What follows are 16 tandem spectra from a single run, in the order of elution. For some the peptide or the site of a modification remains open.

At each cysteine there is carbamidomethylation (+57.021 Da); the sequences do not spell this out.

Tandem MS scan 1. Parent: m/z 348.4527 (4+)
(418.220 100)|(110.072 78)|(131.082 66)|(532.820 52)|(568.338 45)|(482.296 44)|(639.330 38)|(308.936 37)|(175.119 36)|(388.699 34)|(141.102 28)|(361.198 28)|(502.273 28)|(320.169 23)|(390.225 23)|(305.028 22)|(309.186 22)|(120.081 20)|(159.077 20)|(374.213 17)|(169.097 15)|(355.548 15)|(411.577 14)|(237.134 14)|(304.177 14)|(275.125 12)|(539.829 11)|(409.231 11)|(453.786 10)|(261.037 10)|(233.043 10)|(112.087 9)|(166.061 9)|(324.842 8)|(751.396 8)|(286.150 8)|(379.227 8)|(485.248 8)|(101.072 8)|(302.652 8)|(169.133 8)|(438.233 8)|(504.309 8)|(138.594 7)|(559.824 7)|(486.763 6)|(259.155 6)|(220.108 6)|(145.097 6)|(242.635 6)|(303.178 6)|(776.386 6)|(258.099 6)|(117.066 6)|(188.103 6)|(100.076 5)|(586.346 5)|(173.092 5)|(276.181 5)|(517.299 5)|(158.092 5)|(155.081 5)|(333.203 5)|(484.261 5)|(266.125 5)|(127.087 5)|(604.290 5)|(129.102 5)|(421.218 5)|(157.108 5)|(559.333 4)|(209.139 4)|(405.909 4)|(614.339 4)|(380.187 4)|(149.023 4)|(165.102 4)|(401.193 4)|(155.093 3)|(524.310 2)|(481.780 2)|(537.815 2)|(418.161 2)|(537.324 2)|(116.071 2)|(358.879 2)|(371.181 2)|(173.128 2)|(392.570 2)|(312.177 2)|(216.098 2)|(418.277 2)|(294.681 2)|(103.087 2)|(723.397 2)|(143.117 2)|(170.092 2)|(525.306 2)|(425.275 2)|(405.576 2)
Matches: unassigned
Seems to contain ions of: RFGGPVHHQAQR (4+), giving 175.119: y1 | 303.178: y2 | 304.177: b2 | 361.198: b3 | 374.213: y3 | 418.220: b4 | 502.273: y4 | 614.339: b6 | 639.330: y5 | 751.396: b7 | 776.386: y6

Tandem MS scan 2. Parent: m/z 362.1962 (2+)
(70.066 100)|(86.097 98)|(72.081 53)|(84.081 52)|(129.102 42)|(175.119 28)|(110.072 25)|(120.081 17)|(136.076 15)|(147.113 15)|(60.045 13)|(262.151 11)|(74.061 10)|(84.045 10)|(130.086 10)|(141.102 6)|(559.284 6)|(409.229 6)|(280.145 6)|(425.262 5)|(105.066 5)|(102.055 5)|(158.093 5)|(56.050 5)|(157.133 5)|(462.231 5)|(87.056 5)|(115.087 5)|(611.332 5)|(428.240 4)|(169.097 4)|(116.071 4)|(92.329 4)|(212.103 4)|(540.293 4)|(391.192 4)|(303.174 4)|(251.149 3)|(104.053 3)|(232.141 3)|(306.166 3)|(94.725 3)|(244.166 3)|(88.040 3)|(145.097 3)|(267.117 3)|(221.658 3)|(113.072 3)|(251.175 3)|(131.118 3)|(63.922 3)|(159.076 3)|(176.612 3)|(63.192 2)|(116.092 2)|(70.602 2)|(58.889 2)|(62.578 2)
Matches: no confident match

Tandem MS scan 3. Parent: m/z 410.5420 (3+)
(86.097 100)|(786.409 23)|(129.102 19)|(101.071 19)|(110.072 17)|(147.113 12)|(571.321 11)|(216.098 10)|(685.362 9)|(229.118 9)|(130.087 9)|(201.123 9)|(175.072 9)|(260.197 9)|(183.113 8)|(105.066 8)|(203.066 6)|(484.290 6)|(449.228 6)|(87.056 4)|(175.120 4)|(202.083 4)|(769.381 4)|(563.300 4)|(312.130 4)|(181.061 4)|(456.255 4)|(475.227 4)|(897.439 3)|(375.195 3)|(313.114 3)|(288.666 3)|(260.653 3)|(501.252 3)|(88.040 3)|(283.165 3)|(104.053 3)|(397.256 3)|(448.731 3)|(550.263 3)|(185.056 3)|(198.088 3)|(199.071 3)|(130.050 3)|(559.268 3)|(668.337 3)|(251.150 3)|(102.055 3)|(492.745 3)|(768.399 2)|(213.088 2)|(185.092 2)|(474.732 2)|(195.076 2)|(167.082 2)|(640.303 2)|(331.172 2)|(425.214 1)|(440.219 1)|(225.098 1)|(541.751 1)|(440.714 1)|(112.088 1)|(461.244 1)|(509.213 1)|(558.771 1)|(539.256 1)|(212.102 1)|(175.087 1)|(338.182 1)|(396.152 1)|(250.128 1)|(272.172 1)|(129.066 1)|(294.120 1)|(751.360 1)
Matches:
#1 IDSQTNSSHLK - high
Modified residues: none; Protein match: Receptor-type tyrosine-protein phosphatase kappa (Ptprk, P35822); Location: 1182-1192; Order not shown by the fragments: S3-Q4
What each peak is: 86.097: immonium L/I | 87.056: immonium N | 88.040: immonium D | 101.071: immonium Q | 110.072: immonium H | 129.102: y1-H2O | 130.087: y1-NH3 | 147.113: y1 | 175.072: SS internal | 185.056: DS-H2O internal | 198.088: SQ-H2O internal | 201.123: a2 | 202.083: NS internal | 203.066: DS internal | 216.098: SQ internal | 225.098: SH internal | 229.118: b2 | 251.150: HL internal | 260.197: y2 | 294.120: SSH-H2O internal | 312.130: SSH internal | 338.182: SHL internal | 397.256: y3 | 425.214: SSHL internal | 448.731: y8-H2O²⁺ | 449.228: y8-NH3²⁺ | 484.290: y4 | 492.745: y9-NH3²⁺ | 501.252: y9²⁺ | 558.771: y10²⁺ | 571.321: y5 | 668.337: y6-NH3 | 685.362: y6 | 768.399: y7-H2O | 769.381: y7-NH3 | 786.409: y7 | 897.439: y8-NH3

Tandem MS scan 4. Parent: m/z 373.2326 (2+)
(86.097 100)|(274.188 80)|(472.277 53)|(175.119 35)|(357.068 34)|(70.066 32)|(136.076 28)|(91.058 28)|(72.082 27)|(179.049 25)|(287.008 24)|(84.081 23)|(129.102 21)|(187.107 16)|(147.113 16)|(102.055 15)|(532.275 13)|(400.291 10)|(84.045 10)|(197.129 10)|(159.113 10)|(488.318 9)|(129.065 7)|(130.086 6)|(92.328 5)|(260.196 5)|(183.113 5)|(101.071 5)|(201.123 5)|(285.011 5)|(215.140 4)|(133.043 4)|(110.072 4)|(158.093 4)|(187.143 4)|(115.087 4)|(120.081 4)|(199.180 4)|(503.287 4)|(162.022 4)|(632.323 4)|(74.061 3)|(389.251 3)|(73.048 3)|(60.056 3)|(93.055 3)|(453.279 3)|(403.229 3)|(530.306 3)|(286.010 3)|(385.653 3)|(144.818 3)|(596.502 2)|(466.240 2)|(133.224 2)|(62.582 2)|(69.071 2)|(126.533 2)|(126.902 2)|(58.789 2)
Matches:
#1 TVGLTVR - medium
#2 SLGLTVR - very low
The fragments do not clearly separate these candidates.
What each peak is (best match): 72.082: immonium V | 74.061: a1 | 86.097: immonium L/I | 158.093: y1-NH3 | 175.119: y1 | 183.113: b2-H2O | 187.143: LT-CO internal | 197.129: LT-H2O internal | 201.123: b2 | 215.140: LT internal | 274.188: y2 | 472.277: b5 | 488.318: y4

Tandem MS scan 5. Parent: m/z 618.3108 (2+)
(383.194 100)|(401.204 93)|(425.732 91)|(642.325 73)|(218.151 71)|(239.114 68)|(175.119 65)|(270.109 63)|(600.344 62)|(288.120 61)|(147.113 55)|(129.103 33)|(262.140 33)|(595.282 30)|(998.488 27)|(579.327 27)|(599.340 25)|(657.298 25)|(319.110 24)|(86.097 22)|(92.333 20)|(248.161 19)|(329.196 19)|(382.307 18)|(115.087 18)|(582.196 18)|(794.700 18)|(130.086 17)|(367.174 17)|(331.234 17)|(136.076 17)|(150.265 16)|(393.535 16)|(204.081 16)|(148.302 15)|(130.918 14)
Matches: unidentified

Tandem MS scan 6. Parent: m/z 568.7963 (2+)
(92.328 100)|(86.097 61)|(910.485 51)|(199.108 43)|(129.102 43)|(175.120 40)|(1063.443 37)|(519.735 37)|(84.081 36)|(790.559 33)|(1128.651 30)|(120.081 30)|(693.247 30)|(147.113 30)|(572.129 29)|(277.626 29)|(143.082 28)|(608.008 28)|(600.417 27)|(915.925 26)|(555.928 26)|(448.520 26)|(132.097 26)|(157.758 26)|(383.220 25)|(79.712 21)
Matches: unassigned

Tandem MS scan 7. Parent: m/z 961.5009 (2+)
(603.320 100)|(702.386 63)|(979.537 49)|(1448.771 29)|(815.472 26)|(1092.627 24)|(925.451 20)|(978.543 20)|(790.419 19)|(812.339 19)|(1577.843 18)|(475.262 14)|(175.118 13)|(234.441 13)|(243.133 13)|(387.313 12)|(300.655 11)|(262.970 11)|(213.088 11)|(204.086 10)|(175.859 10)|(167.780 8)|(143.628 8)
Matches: no peptide assigned

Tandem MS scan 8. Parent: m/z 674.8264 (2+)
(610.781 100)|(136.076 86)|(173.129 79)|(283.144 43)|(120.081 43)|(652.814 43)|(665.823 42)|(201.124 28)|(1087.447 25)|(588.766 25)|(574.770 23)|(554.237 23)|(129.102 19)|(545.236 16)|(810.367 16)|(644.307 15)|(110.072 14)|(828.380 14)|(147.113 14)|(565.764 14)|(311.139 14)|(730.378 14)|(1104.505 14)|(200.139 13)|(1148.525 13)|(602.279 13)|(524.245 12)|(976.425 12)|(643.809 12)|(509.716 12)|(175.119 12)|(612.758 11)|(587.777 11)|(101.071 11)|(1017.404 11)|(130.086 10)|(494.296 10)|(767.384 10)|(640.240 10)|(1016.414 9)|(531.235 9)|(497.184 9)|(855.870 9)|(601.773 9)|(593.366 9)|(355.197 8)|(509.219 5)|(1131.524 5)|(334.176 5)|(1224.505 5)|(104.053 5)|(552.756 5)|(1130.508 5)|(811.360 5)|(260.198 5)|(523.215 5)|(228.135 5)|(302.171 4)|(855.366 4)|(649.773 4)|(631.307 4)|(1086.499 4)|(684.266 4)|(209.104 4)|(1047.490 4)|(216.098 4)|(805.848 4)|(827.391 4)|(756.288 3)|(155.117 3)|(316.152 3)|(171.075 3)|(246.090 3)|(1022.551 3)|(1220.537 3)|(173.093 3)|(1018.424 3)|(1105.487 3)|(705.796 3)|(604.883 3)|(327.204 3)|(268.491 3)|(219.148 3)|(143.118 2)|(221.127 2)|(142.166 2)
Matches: no peptide assigned

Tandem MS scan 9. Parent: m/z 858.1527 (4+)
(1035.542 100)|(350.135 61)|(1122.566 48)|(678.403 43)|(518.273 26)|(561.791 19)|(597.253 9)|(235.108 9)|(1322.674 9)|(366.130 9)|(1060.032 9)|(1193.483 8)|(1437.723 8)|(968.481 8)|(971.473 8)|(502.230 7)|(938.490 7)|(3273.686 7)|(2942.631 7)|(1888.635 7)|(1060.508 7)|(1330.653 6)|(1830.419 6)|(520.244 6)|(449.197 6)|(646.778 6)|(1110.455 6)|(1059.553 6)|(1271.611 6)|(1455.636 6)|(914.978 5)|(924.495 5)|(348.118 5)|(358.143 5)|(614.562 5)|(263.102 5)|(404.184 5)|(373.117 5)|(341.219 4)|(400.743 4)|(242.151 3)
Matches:
#1 SFDVAPCDEHGSDLVTVYDSLSPMEPHAVVR - fairly high
Modified residues: only the fixed ones; Protein match: Suppressor of tumorigenicity 14 protein homolog (St14, P56677); Location: 262-292; Order not shown by the fragments: S1-F2, P6-Y18, S20-L21, M24-E25, P26-R31
What each peak is: 235.108: b2 | 263.102: FD internal | 348.118: YDS-H2O internal | 350.135: b3 | 358.143: PME internal | 366.130: YDS internal | 373.117: PCD internal | 449.197: b4 | 502.230: b5-H2O | 518.273: y9²⁺ | 520.244: b5 | 561.791: y10²⁺ | 678.403: y6 | 938.490: y8 | 1035.542: y9 | 1122.566: y10 | 1322.674: y12 | 1437.723: y13

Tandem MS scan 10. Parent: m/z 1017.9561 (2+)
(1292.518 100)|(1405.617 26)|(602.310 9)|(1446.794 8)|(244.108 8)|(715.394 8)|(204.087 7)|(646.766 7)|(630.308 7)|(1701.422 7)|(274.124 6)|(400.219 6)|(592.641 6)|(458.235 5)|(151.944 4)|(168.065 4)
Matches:
#1 WGICLLPESGCEGNWEK - low
What each peak is: 244.108: b2 | 274.124: IC internal | 602.310: a5 | 630.308: b5 | 646.766: y11²⁺ | 1292.518: y11 | 1405.617: y12

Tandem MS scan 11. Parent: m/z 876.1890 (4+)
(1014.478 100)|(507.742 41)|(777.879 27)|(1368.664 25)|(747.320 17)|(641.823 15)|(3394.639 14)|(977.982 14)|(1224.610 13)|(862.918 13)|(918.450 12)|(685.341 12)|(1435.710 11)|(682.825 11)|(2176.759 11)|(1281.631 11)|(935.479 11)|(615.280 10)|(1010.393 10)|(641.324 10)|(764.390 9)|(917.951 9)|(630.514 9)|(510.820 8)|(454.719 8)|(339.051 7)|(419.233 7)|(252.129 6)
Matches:
#1 ASEGQAAGPPIAGQEALTQGLWSGPLPGLTSHCSR - low
What each peak is: 507.742: y9²⁺ | 615.280: b7 | 641.324: y12²⁺ | 641.823: y12²⁺+i | 747.320: y6 | 777.879: y14²⁺ | 862.918: y16²⁺ | 917.951: y17-H2O²⁺ | 918.450: y17-NH3²⁺ | 1014.478: y9 | 1224.610: y11 | 1281.631: y12 | 1368.664: y13 | 1435.710: y28-NH3²⁺

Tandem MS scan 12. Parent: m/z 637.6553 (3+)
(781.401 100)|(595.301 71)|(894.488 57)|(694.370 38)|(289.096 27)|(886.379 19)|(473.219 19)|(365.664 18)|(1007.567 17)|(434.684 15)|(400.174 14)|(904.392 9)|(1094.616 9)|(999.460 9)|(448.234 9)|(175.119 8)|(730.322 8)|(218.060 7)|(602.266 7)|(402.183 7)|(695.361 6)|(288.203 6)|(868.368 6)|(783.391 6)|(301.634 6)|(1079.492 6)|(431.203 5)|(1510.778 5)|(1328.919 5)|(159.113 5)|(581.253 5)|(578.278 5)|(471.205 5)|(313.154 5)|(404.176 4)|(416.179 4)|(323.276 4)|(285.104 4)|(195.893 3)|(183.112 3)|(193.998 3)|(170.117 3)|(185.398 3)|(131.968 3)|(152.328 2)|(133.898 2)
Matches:
#1 CGAIAEQSSLLSVFCLR - high
Modified residues: only the fixed ones; Protein match: Leucine-rich PPR motif-containing protein, mitochondrial (Lrpprc, Q6PB66); Location: 1275-1291; Order not shown by the fragments: C1-G2
What each peak is: 175.119: y1 | 218.060: b2 | 288.203: y2 | 289.096: b3 | 402.183: b4 | 416.179: AEQS internal | 431.203: y3-NH3 | 448.234: y3 | 473.219: b5 | 578.278: y4-NH3 | 595.301: y4 | 602.266: b6 | 694.370: y5 | 730.322: b7 | 781.401: y6 | 886.379: b9-H2O | 894.488: y7 | 904.392: b9 | 999.460: b10-H2O | 1007.567: y8 | 1094.616: y9

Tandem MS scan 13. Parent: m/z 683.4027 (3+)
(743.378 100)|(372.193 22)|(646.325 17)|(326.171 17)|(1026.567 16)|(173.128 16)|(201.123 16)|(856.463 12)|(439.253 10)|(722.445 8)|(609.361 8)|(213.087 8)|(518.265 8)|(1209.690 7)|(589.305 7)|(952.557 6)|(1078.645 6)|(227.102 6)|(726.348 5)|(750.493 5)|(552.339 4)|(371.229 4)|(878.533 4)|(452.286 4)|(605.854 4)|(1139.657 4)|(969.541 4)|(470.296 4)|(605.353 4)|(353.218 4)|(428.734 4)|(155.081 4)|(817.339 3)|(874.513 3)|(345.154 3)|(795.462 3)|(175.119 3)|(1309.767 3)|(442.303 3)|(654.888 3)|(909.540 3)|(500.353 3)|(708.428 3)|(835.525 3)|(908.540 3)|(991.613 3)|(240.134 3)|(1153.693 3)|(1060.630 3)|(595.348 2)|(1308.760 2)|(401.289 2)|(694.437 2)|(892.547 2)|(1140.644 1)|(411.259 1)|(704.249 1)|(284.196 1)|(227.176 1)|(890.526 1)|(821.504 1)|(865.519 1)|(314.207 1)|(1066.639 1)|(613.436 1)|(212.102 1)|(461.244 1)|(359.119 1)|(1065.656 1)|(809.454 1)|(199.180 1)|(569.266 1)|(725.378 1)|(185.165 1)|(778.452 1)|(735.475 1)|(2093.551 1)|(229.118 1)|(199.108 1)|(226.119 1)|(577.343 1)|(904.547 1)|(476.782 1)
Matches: not identified

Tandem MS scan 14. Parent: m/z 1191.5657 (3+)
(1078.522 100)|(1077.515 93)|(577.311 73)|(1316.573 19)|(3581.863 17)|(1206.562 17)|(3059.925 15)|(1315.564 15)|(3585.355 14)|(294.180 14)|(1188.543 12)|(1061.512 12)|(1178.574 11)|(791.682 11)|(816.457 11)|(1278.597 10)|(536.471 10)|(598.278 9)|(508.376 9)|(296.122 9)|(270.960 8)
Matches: unassigned

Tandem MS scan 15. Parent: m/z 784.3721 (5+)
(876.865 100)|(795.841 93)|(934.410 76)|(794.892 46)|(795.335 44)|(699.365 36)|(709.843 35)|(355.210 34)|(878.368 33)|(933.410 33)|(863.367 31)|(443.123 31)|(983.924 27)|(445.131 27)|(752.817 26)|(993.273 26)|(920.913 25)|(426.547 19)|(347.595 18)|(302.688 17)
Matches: none found

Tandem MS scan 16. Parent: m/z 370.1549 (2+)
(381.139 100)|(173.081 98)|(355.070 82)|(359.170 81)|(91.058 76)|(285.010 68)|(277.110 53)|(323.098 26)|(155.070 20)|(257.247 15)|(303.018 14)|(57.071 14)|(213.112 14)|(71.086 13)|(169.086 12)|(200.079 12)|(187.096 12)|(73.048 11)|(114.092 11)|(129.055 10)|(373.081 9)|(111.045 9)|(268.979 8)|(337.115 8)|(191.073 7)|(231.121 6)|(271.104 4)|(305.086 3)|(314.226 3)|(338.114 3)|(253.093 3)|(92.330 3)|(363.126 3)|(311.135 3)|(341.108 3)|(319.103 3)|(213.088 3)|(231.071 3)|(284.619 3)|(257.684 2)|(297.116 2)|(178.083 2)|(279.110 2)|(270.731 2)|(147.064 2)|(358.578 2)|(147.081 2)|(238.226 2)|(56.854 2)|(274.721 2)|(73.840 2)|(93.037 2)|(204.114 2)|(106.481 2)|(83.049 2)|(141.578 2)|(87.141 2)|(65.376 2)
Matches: no peptide assigned

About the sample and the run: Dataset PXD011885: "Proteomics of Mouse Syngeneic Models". Taxon: Mus musculus. Sample details: strain: 4T1; tumor type: breast cancer; extract: membrane-enriched fraction. The sample was digested using trypsin. Which instrument and fragmentation? Q Exactive and HCD.